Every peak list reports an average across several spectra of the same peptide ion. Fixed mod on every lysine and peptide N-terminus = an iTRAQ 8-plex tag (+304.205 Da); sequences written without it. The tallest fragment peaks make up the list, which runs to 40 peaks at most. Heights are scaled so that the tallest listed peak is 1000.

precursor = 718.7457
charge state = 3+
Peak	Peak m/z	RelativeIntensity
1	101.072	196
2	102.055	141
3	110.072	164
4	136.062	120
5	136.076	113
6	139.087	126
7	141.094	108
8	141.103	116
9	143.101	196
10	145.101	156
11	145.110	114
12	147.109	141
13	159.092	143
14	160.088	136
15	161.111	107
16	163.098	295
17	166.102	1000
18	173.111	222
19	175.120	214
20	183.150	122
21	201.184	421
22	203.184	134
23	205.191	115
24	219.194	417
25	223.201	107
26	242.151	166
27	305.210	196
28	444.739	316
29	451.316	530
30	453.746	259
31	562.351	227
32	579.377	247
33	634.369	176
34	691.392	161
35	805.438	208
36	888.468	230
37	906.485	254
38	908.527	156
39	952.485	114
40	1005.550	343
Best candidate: SLEGNTVLQDTLQK
P(correct): 99%
Modified residues: only the fixed ones
Molecular formula: C79[13C]14H160N24[15N]2O31
Theoretical neutral mass: 2153.2153 Da
Explained intensity: 35%
Bonds covered: 8 of 13
Assigned peaks:
  101.072 Imm-Q
  102.055 Imm-E
  305.210 intact tag
  451.316 y1
  562.351 y2-NH3
  579.377 y2
  634.369 b3
  691.392 b4
  805.438 b5
  888.468 b6-H2O
  906.485 b6
  908.527 y5
  1005.550 b7

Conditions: Taxonomy: Escherichia coli. Fragmentation = HCD.